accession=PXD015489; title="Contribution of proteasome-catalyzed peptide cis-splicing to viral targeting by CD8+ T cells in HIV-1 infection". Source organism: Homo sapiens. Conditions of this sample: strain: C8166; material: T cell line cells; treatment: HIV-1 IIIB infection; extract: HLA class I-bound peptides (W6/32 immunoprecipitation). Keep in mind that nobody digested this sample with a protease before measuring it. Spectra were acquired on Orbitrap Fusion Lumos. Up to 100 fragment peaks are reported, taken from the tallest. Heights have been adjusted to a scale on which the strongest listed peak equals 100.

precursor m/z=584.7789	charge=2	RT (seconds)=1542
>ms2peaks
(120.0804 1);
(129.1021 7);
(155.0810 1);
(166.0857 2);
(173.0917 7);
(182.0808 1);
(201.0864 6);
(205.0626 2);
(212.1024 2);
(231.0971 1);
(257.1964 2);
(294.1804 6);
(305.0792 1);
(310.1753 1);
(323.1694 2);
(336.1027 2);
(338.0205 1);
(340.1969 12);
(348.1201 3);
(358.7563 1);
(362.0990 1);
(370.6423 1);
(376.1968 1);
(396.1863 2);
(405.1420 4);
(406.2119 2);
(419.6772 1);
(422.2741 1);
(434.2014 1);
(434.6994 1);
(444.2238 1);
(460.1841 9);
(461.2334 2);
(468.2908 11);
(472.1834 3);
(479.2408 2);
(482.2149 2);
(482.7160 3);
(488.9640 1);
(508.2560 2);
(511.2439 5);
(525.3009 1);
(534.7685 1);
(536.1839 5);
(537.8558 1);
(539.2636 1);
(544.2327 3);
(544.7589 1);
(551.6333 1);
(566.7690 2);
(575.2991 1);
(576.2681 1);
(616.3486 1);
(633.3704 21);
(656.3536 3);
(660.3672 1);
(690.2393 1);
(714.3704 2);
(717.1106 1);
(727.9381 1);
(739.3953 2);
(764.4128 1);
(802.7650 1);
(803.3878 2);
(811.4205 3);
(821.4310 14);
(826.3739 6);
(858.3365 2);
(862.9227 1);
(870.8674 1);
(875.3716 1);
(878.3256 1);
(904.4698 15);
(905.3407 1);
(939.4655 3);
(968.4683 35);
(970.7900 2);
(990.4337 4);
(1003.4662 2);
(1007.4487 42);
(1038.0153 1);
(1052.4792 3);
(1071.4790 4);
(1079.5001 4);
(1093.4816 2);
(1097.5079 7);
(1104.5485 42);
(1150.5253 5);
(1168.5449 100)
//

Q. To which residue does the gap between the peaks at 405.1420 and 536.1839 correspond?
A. Here the gap is 131.0419, a match for methionine (M) with its residue mass of 131.0405.

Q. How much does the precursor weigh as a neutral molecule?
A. Neutral mass = 2 × (m/z − 1.00728) = 1167.543 Da.

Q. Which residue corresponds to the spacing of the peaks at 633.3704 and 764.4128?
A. That is a gap of 131.0424, so it matches methionine (M) (residue mass 131.0405).

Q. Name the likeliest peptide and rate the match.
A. AEM[Oxidation]GMPNKKF
Reliability: near certain, 99%

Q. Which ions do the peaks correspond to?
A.
| m/z | ion |
|---|---|
| 120.0804 | immonium F |
| 166.0857 | y1 |
| 173.0917 | a2 |
| 201.0864 | b2 |
| 294.1804 | y2 |
| 336.1027 | int(M[Oxidation]GM) |
| 340.1969 | int(PNK) |
| 348.1201 | b3 |
| 405.1420 | b4 |
| 422.2741 | y3 |
| 468.2908 | int(PNKK) |
| 472.1834 | b5-CH4SO |
| 536.1839 | b5 |
| 576.2681 | parent-NH3++ |
| 616.3486 | y5-NH3 |
| 633.3704 | y5 |
| 764.4128 | y6 |
| 821.4310 | y7 |
| 875.3716 | b8 |
| 904.4698 | y8-CH4SO |
| 939.4655 | b9-CH4SO |
| 968.4683 | y8 |
| 1003.4662 | b9 |
| 1079.5001 | y9-H2O |
| 1097.5079 | y9 |
| 1168.5449 | parent |

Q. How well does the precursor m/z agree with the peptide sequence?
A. Computed m/z 584.7781, giving +1.4 ppm error.

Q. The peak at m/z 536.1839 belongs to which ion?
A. m/z: 536.1839 | Ion: b5 | Description: the first 5 residues (AEMGM), charge 1+

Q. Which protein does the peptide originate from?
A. Centriolar coiled-coil protein of 110 kDa (CCP110, O43303), residues 928 to 937.

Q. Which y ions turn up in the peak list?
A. y1, y2, y3, y5, y6, y7, y8 and y9.